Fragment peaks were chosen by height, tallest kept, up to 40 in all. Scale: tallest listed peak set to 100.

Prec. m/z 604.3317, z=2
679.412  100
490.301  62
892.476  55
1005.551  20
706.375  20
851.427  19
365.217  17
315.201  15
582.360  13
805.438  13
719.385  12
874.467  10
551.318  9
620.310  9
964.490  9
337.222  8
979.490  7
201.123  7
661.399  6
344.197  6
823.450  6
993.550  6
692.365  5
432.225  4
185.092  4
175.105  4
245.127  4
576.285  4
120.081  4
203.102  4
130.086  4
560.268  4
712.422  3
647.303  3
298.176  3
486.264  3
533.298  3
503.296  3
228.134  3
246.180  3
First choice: TTLSVTDPFVK (prob. 0.99)
Molecular formula: C55H90N12O18; Precursor mass error: -0.6 ppm; Intensity explained: 45%; Bond coverage: 6 of 10; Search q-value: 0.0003; Protein match: ABC transporter domain-containing protein (PPAR00522_LOCUS4191, A0A7S0US55); Precursor neutral mass: 1206.649 Da; Residues the ladder does not order: T6-D7, P8-F9, V10-K11
Peaks accounted for:
679.412  100 none
490.301  62 y4
892.476  55 y8
1005.551  20 y9
706.375  20 y6
851.427  19 none
365.217  17 none
315.201  15 none
582.360  13 none
805.438  13 y7
719.385  12 none
874.467  10 y8-H2O
551.318  9 none
620.310  9 none
964.490  9 none
337.222  8 none
979.490  7 none
201.123  7 int(LS)
661.399  6 none
344.197  6 int(PFV)
823.450  6 none
993.550  6 none
692.365  5 none
432.225  4 none
185.092  4 b2-H2O
175.105  4 a2
245.127  4 int(PF)
576.285  4 none
120.081  4 immonium F
203.102  4 b2
130.086  4 y1-NH3
560.268  4 none
712.422  3 none
647.303  3 none
298.176  3 b3-H2O
486.264  3 none
533.298  3 none
503.296  3 none
228.134  3 none
246.180  3 y2

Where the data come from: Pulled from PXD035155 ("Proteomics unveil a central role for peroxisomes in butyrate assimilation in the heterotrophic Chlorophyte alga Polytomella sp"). Sample source (organism): Polytomella sp. SAG 198.80. Sample conditions: strain: SAG 198.80; material: cells; medium: HBP medium with butyrate (1 gC/L); time: exponential growth phase. Protease used: trypsin. Instrument: Q Exactive HF.